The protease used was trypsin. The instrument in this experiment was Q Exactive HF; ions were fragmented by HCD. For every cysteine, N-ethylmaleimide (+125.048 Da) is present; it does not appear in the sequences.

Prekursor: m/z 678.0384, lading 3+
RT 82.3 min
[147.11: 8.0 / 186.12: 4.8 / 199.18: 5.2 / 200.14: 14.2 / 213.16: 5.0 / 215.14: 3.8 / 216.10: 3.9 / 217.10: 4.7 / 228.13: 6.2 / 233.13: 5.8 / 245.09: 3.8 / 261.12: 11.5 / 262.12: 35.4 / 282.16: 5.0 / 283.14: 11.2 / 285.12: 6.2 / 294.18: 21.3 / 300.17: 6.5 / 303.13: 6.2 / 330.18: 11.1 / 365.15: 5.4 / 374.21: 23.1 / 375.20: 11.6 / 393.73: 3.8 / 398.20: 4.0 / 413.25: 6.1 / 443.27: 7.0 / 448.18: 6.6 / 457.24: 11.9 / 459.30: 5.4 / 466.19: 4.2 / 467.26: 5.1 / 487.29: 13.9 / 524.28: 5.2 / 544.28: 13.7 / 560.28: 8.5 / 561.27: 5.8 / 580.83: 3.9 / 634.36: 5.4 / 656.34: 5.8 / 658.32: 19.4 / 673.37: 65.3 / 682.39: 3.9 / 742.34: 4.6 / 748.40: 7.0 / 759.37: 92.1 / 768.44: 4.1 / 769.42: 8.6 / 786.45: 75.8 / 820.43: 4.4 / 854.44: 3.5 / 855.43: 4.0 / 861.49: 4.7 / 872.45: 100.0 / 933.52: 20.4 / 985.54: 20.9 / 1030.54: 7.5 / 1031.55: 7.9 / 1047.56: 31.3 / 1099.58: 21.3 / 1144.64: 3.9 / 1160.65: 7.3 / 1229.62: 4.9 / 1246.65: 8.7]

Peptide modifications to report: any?
No.

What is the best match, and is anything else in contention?
NGKPYLIFNIITNSYFK
P(correct): 0.99

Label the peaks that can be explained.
{"872.45": "y7", "759.37": "y6", "786.45": "b7", "673.37": "b6", "262.12": "int FN", "1047.56": "b9", "374.21": "int PYL", "294.18": "y2", "1099.58": "y9", "985.54": "y8", "933.52": "b8", "658.32": "y5", "200.14": "int NI-CO", "487.29": "int PYLI", "544.28": "y4", "457.24": "y3", "375.20": "int IFN", "261.12": "int PY", "283.14": "b3-NH3", "1246.65": "y10", "769.42": "b7-NH3", "560.28": "b5", "147.11": "y1", "1031.55": "b9-NH3 13C", "1030.54": "b9-NH3", "1160.65": "b10", "748.40": "int PYLIFN", "300.17": "b3", "228.13": "int NI", "285.12": "int TNS-H2O", "303.13": "int TNS", "233.13": "int PY-CO", "656.34": "b6-NH3", "634.36": "int PYLIF", "365.15": "int NSY", "524.28": "b9²⁺", "467.26": "b8²⁺", "282.16": "b3-H2O", "1229.62": "y10-NH3", "186.12": "int GK", "742.34": "y6-NH3", "466.19": "int TNSY", "768.44": "b7-H2O", "855.43": "y7-NH3", "580.83": "b10²⁺", "216.10": "int TN", "393.73": "b7²⁺", "215.14": "int IT", "854.44": "y7-H2O"}

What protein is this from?
Single-stranded DNA-binding protein, mitochondrial (mtss-1, P34496), residues 74 to 90.